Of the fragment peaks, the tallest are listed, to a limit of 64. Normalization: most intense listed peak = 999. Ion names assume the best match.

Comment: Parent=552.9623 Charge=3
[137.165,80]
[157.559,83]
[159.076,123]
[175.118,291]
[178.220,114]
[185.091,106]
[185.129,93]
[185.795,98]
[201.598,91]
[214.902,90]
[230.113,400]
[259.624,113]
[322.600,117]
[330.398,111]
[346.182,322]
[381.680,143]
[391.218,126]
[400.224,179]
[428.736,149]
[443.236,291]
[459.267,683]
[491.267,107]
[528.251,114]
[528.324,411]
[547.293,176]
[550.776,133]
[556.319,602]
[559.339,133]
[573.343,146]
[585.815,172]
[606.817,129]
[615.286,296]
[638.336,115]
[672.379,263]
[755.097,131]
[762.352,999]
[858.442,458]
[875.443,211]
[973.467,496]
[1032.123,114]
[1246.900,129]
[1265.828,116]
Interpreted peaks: y1 = 175.118, y3 = 346.182, b7-18^2+ = 391.218, b7^2+ = 400.224, b8^2+ = 428.736, b4 = 443.236, y4 = 459.267, a5 = 528.324, parent-17^3+ = 547.293, b5 = 556.319, y6 = 672.379, y8 = 858.442, y9 = 973.467
Ranked matches: {"RSAQIKDGENVIGNR": "firm, 99%"}
Molecular formula: C67H117N25O24
Calculated mass: 1655.8703 Da
Intensity explained: 48%
Bonds covered: 9 of 14
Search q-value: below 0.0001
Protein: Protein RecA (recA, A5FLA2)
Residues: 229-243
Species: Flavobacterium johnsoniae
Observed mass: 1655.865 Da
Order taken from the database: R1-Q4, N10-V11, G13-N14
Likely also present: TGAIFSHESR, charge 2, m/z 552.77; its peaks: b2 = 159.076, b3 = 230.113, y4 = 528.251, y5 = 615.286, y6 = 762.352

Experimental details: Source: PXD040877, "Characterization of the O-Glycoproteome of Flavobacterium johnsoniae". The analysed material came from Flavobacterium johnsoniae UW101. Sample details: strain: UW101; extract: SDS-PAGE gel bands, trypsin digest. The enzyme used for digestion was trypsin. Instrument: Orbitrap Fusion Lumos.